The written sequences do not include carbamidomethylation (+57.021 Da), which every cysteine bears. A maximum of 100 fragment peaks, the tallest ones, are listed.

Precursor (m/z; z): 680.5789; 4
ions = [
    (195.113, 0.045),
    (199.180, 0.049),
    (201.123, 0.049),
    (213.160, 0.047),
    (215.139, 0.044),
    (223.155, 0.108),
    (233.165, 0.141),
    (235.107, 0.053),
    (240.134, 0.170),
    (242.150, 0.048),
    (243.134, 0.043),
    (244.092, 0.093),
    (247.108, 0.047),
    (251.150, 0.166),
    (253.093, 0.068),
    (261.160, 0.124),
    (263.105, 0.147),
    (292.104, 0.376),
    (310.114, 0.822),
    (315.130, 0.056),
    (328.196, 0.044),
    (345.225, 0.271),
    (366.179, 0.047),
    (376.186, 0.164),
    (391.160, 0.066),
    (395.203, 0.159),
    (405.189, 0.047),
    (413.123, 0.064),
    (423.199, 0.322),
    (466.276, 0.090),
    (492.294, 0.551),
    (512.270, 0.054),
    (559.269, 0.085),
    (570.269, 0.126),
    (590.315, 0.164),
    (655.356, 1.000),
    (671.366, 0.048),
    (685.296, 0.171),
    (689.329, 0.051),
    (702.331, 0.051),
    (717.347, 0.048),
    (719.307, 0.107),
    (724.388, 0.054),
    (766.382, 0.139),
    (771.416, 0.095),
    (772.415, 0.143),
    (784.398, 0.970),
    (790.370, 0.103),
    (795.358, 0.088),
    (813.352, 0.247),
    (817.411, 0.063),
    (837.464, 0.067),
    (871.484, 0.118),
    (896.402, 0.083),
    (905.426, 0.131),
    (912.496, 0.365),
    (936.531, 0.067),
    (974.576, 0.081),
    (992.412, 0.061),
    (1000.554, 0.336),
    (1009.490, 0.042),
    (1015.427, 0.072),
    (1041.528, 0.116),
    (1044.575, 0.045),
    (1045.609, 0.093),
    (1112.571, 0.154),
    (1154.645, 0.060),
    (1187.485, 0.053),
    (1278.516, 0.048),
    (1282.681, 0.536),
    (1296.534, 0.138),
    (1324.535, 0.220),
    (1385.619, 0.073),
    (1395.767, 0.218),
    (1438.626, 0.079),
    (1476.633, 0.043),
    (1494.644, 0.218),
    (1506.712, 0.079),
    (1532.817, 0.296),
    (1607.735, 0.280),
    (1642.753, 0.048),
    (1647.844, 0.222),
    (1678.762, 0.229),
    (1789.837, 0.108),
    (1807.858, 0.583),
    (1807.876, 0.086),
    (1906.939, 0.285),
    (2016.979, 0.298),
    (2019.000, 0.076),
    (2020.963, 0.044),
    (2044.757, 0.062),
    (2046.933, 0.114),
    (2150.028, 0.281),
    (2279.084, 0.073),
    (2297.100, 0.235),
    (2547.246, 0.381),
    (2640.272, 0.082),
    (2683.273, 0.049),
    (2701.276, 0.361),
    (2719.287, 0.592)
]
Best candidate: GDHLFDQVCDHIGLAEKEYFGLR
Conf.: secure, 99%
Other candidates: none in contention
Monoisotopic mass: 2718.2860 Da
Backbone bonds with an ion: 19 of 22
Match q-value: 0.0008
Taxon: Nematostella vectensis
Neutral mass: 2718.286 Da
Residues whose order the peaks leave open: G1-D2, G21-R23
Peak annotations: 223.155 [int(HL-28)], 233.165 [int(LF-28)], 242.150 [int(GLA)], 244.092 [int(DQ)], 251.150 [int(HL)], 253.093 [int(DH)], 261.160 [int(LF)], 292.104 [b3-18], 310.114 [b3], 328.196 [y3-17], 345.225 [y3], 366.179 [int(DHL)], 376.186 [int(LFD)], 391.160 [int(FDQ)], 395.203 [a4], 405.189 [b4-18], 413.123 [int(CDH)], 423.199 [b4], 492.294 [y4], 512.270 [y8-18^2], 570.269 [b5], 655.356 [y5], 685.296 [b6], 717.347 [y18^3], 719.307 [b12^2], 766.382 [y19^3], 784.398 [y6], 795.358 [b14-18^2], 813.352 [b7], 912.496 [y7], 1009.490 [y17-17^2], 1041.528 [y8], 1112.571 [y9], 1187.485 [b10], 1282.681 [y11], 1296.534 [a11], 1324.535 [b11], 1395.767 [y12], 1476.633 [b13-18], 1494.644 [b13], 1532.817 [y13], 1607.735 [b14], 1647.844 [y14], 1678.762 [b15], 1807.876 [y15], 1906.939 [y16], 2016.979 [y17-18], 2046.933 [b18-18], 2150.028 [y18], 2279.084 [y19-18], 2297.100 [y19], 2547.246 [y21], 2719.287 [precursor]

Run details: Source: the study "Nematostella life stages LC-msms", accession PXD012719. Species: Nematostella vectensis. Proteins were cut into peptides with trypsin. For these measurements the instrument was Q Exactive. Where isotope peaks gave a fragment's charge, it was converted to its singly charged m/z.